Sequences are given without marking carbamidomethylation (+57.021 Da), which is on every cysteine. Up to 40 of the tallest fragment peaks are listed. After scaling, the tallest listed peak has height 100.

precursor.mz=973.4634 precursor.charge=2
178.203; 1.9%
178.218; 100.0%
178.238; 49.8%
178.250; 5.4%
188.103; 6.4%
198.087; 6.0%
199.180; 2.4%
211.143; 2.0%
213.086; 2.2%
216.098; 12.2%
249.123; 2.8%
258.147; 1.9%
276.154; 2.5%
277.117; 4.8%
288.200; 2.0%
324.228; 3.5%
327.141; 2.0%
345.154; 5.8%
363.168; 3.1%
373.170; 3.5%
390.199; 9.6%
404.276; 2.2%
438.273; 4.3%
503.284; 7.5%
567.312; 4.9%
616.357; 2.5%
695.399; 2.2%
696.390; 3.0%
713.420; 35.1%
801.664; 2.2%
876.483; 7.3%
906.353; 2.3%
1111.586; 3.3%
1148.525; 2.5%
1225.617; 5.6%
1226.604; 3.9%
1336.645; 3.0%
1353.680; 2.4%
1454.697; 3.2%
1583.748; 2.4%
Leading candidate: NTFETQDSFYPLLNEK (prob. 0.99)
Precursor error: +0.9 ppm
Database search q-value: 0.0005
Termini: one end was not made by the enzyme
Peak assignments: {"y(2) +EK": 276.15, "y(3) +N": 390.20, "y(4) +L": 503.28, "y(5) +L": 616.36, "y(6) +P": 713.42, "y(7) +Y": 876.48, "y(10) +DSF": 1225.62, "y(11) +Q": 1353.68, "y(12) +T": 1454.70, "y(13) +E": 1583.75, "b(2) +NT": 216.10, "b(3) +F": 363.17, "y(2)-H2O": 258.15, "y(3)-NH3": 373.17, "y(6)-H2O": 695.40, "y(6)-NH3": 696.39, "y(11)-NH3": 1336.65, "b(2)-H2O": 198.09, "b(3)-H2O": 345.15, "b(8)-NH3": 906.35, "a(2)": 188.10, "PLL internal": 324.23, "PLLN internal": 438.27, "PLLNE internal": 567.31}

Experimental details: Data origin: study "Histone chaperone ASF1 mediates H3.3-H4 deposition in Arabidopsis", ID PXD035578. The sample was taken from Arabidopsis thaliana. Experimental condition: strain: Col-0; method: IP-MS, 140 min gradient, Orbitrap. Digestion was done with trypsin. Fragmentation method: HCD.